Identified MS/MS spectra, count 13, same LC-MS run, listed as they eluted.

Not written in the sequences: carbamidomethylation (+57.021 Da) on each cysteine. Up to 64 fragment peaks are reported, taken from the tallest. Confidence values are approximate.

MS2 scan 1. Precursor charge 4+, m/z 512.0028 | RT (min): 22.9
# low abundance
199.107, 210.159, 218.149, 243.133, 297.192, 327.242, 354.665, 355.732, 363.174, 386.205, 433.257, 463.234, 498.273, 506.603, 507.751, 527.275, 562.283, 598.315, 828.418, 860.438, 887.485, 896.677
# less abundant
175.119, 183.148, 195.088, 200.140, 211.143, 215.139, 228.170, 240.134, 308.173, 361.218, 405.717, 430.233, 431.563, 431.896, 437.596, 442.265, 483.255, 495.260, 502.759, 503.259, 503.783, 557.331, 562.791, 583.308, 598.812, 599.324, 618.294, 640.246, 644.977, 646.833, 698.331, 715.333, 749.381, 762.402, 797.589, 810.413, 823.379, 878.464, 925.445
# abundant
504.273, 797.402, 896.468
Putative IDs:
  LGTHCPSPAAKDPNTHSVR 99%
Identified fragments: 175.12: y1, 361.22: y3, 498.27: y4, 599.32: y5, 810.41: y7, 405.72: y7^2, 925.45: y8, 463.23: y8^2, 527.28: y9^2, 562.79: y10^2, 598.32: y11^2, 646.83: y12^2, 431.56: y12^3, 618.29: b12^2, 715.33: b14-17^2, 507.75: prec-17^4, 240.13: int(PAA), 386.21: int(AAKD), 483.26: int(PAAKD), 431.90: y12^3 13C, 598.81: y11^2 13C
Likely also present: KVVDYTTAK/2 at m/z 512.79, with 218.15: y2, 228.17: b2, 442.27: b4, 583.31: y5, 698.33: y6, 797.40: y7, 878.46: b8, 896.47: y8

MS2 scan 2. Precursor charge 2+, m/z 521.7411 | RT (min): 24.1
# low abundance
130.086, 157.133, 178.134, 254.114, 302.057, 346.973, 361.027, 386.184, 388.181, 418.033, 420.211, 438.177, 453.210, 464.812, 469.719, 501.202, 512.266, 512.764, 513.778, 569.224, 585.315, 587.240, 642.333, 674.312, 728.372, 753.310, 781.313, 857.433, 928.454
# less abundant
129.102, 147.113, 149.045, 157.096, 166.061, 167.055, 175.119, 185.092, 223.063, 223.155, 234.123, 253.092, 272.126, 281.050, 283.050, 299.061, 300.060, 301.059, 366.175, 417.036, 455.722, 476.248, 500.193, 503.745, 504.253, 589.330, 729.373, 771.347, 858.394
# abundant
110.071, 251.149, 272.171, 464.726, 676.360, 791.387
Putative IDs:
  SPSPSAEDPR 98%
Identified fragments: 175.12: y1, 272.17: y2, 674.31: y6, 386.18: y7^2, 858.39: y8, 185.09: b2, 272.13: b3, 254.11: b3-18, 753.31: b8-18, 157.10: a2
Likely also present: LHDSLATER/2 at m/z 521.27, with 251.15: b2, 366.18: b3, 453.21: b4, 476.25: y4, 589.33: y5, 676.36: y6, 791.39: y7

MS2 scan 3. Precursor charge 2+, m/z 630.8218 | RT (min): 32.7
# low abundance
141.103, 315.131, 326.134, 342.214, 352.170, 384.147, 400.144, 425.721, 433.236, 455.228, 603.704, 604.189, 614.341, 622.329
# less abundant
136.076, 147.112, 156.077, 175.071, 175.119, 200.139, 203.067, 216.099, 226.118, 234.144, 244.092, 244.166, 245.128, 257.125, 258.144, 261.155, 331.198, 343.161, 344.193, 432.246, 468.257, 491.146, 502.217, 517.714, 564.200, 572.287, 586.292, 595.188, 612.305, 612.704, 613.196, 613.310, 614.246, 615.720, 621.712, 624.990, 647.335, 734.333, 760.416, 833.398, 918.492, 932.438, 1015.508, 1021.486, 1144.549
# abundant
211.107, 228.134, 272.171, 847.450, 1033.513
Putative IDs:
  VQDASLSQTSPK 99%
Identified fragments: 147.11: y1, 244.17: y2, 331.20: y3, 432.25: y4, 647.34: y6, 760.42: y7, 847.45: y8, 918.49: y9, 1033.51: y10, 228.13: b2, 343.16: b3, 1015.51: y10-18, 1144.55: y11-17, 572.29: y11-18^2, 211.11: b2-17, 326.13: b3-17, 200.14: a2, 216.10: int(SQ), 244.09: int(QD), 315.13: int(QDA)

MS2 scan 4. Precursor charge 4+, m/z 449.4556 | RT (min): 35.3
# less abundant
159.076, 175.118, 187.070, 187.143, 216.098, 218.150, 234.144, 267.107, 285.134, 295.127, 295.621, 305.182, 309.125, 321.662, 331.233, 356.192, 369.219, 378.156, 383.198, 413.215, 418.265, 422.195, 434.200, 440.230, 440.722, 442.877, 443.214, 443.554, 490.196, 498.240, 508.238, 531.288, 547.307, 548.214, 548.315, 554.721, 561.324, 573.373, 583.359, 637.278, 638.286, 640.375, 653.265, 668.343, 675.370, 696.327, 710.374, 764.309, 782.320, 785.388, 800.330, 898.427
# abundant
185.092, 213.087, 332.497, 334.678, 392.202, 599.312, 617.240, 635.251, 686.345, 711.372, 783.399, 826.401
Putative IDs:
  EQHNGSFPDPSSVHEK 90%
Identified fragments: 413.22: y3, 599.31: y5, 686.35: y6, 783.40: y7, 392.20: y7^2, 898.43: y8, 498.24: y9^2, 332.50: y9^3, 653.27: b6, 800.33: b7, 668.34: y6-18, 383.20: y7-18^2, 548.21: b5-18, 635.25: b6-18, 782.32: b7-18
Likely also present: ADYEIASK/2 at m/z 448.72, with 187.07: b2, 234.14: y2, 305.18: y3, 418.27: y4, 547.31: y5, 710.37: y6

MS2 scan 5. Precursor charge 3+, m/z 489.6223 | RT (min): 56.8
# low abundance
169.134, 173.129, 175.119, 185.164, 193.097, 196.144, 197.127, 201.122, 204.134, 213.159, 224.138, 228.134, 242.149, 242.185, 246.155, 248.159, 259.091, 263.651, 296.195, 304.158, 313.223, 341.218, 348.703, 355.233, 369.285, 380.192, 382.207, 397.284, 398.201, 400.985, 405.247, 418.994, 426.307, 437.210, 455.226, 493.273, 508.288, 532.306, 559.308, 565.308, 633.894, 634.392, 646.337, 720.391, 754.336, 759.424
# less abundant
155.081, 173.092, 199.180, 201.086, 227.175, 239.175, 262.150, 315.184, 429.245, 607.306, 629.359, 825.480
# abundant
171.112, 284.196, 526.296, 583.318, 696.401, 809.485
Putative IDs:
  AELSLKPVPGAGVTK 90%
Identified fragments: 248.16: y2, 532.31: y6, 629.36: y7, 315.18: y7^2, 825.48: y9, 633.89: y13^2, 201.09: b2, 173.09: a2, 634.39: y13^2 13C

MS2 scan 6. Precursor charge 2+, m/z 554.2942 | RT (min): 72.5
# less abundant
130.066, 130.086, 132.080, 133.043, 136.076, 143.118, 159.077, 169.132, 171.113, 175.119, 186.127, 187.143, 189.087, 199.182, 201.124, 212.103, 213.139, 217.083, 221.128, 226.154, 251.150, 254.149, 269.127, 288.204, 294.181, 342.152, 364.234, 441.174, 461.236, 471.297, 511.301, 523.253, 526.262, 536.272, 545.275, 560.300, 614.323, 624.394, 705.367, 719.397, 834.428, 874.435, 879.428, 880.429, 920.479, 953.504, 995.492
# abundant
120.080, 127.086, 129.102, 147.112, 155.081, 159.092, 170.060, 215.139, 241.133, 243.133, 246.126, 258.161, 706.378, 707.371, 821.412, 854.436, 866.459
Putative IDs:
  GPVFFVNAEK 99%
Identified fragments: 147.11: y1, 461.24: y4, 560.30: y5, 707.37: y6, 854.44: y7, 953.50: y8, 155.08: b2, 254.15: b3, 129.10: y1-18, 130.09: y1-17, 127.09: a2, 226.15: a3, 120.08: immonium F

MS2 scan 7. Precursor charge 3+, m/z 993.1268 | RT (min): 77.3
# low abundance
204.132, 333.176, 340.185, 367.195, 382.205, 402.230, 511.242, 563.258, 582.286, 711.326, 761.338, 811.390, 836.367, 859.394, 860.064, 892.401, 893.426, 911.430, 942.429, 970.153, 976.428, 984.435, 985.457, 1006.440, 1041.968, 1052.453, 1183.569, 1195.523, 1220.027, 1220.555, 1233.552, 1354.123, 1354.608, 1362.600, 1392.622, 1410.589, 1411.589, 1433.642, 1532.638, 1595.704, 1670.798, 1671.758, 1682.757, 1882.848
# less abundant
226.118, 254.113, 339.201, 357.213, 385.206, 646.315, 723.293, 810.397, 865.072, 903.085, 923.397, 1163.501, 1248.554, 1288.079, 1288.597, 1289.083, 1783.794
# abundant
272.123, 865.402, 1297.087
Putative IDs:
  EAAIPGLNEAEVTSGKTEQESLCTEEGK 90%
Identified fragments: 204.13: y2, 333.18: y3, 563.26: y5, 723.29: y6, 836.37: y7, 923.40: y8, 1052.45: y9, 1410.59: y12, 1595.70: y14, 1682.76: y15, 1783.79: y16, 892.40: y16^2, 1882.85: y17, 1006.44: y18^2, 1041.97: y19^2, 1163.50: y21^2, 1220.03: y22^2, 1248.55: y23^2, 1297.09: y24^2, 272.12: b3, 385.21: b4, 1392.62: y12-18, 761.34: y13-17^2, 1288.08: y24-18^2, 1288.60: y24-17^2, 254.11: b3-18, 367.20: b4-18, 339.20: int(AIPG), 382.21: int(PGLN), 511.24: int(PGLNE), 582.29: int(PGLNEA), 1411.59: y12 13C

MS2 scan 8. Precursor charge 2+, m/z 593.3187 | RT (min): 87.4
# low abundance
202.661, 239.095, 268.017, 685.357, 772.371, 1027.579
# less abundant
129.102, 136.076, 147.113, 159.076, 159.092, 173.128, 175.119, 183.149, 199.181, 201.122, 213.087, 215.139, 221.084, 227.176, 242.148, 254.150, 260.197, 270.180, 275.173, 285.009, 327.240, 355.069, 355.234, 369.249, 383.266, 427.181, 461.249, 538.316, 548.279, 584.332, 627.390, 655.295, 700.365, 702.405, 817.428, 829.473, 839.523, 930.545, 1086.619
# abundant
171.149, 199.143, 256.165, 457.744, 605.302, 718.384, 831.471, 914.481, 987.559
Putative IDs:
  ASLPDVDLDLK 99%
Identified fragments: 147.11: y1, 260.20: y2, 702.41: y6, 817.43: y7, 914.48: y8, 457.74: y8^2, 159.08: b2, 129.10: y1-18, 254.15: b3-18
Likely also present: VVGVLLGSWQK/2 at m/z 593.35, with 199.14: b2, 256.17: b3, 275.17: y2, 355.23: b4, 461.25: y3, 548.28: y4, 605.30: y5, 718.38: y6, 831.47: y7, 930.55: y8, 987.56: y9

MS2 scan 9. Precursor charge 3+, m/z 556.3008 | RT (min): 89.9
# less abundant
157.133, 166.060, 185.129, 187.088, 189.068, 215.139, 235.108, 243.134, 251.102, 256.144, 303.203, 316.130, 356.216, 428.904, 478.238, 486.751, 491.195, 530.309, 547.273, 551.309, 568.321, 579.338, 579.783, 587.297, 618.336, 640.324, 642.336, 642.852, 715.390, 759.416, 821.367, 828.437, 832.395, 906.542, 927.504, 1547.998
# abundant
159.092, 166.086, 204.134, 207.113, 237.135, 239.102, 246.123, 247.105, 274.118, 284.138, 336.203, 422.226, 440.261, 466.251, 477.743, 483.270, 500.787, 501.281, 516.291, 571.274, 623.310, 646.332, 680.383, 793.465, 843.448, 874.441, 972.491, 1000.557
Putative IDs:
  MGVSSGLELITLPHGR 90%
Identified fragments: 466.25: y4, 579.34: y5, 680.38: y6, 793.47: y7, 906.54: y8, 189.07: b2, 874.44: b9, 759.42: y15-18^2

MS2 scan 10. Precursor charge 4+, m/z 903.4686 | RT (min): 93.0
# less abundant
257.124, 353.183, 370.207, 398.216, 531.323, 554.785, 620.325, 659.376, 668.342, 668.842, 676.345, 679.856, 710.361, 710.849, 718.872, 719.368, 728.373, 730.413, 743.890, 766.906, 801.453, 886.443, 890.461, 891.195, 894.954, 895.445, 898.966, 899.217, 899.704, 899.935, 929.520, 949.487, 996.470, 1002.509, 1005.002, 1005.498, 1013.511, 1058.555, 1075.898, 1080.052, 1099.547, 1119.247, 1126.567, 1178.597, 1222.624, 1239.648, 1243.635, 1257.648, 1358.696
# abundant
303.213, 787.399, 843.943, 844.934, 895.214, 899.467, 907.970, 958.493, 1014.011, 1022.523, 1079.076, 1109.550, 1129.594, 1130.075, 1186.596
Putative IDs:
  QQLQEKEELINTLQTQLSQTQAEQAAQLDKR 99%
Identified fragments: 303.21: y2, 531.32: y4, 659.38: y5, 730.41: y6, 801.45: y7, 929.52: y8, 1058.56: y9, 1129.59: y10, 1257.65: y11, 1358.70: y12, 679.86: y12^2, 743.89: y13^2, 787.40: y14^2, 843.94: y15^2, 907.97: y16^2, 958.49: y17^2, 1022.52: y18^2, 1079.08: y19^2, 1186.60: y21^2, 257.12: b2, 370.21: b3, 1126.57: b9, 1239.65: b10, 620.33: b10^2, 898.97: b15^2, 899.47: y16-17^2, 949.49: y17-18^2, 1013.51: y18-18^2, 1014.01: y18-17^2, 353.18: b3-17, 996.47: b8-17, 1109.55: b9-17, 554.79: b9-18^2, 1222.62: b10-17, 668.34: b11-18^2, 668.84: b11-17^2, 718.87: b12-18^2, 719.37: b12-17^2, 890.46: b15-17^2, 899.22: prec-17^4

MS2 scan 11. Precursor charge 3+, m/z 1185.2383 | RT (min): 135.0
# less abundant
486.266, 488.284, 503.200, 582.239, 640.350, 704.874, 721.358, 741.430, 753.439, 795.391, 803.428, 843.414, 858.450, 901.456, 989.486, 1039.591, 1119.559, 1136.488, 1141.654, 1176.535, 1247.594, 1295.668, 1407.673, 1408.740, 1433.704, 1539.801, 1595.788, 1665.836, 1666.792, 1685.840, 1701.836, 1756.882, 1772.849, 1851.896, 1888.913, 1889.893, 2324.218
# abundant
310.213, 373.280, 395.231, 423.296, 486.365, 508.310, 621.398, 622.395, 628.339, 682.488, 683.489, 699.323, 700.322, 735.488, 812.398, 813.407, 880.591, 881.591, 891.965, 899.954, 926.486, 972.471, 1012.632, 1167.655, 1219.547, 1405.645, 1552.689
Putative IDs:
  KQPMALAVALTASGEAYGELFWDDGESLDALER 90%
Identified fragments: 488.28: y4, 803.43: y7, 989.49: y9, 1219.55: y11, 1405.65: y12, 1552.69: y13, 1136.49: y20^2, 1407.67: y26^2, 1539.80: b16, 1888.91: b19, 972.47: y9-17, 1685.84: b17-17

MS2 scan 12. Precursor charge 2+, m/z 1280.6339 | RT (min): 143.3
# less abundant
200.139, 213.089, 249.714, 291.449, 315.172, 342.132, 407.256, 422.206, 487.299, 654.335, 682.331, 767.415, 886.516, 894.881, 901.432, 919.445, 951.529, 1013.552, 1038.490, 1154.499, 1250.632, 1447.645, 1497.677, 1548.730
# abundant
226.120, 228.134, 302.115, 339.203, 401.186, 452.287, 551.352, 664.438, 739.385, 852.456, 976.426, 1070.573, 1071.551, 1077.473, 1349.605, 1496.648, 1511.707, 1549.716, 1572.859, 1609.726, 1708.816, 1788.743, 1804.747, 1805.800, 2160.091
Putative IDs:
  (ac)-MQVPQLLVLFGSQTGTAQDEAER 90%
Identified fragments: 976.43: y9, 1077.47: y10, 1349.61: y13, 1496.65: y14, 1609.73: y15, 1708.82: y16, 2160.09: y20, 302.12: b2, 401.19: b3, 739.39: b6, 852.46: b7, 951.53: b8, 1071.55: y20-18^2, 339.20: int(PQL), 452.29: int(PQLL), 551.35: int(PQLLV), 664.44: int(PQLLVL)

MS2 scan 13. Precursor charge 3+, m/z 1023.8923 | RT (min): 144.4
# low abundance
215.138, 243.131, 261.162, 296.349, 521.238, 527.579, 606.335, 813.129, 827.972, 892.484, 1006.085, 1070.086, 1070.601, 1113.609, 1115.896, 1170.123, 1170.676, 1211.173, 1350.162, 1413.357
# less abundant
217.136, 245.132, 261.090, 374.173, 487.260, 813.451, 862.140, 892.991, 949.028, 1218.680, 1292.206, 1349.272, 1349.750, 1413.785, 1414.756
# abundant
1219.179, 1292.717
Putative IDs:
  LMEIFPLSELIEFLEANEVPRPITLR 90%
Identified fragments: 827.97: y14^2, 892.48: y15^2, 949.03: y16^2, 1070.09: y18^2, 1113.61: y19^2, 1218.68: y21^2, 1292.21: y22^2, 245.13: b2, 374.17: b3, 487.26: b4, 217.14: a2, 521.24: int(MEIF), 892.99: y15^2 13C

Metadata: Organism(s): Cricetulus griseus. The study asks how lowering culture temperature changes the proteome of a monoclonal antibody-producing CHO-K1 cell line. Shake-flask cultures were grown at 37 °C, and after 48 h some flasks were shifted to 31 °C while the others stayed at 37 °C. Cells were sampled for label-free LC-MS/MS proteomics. The protein sample was treated with trypsin for digestion. Data were collected with HCD fragmentation on Orbitrap Eclipse.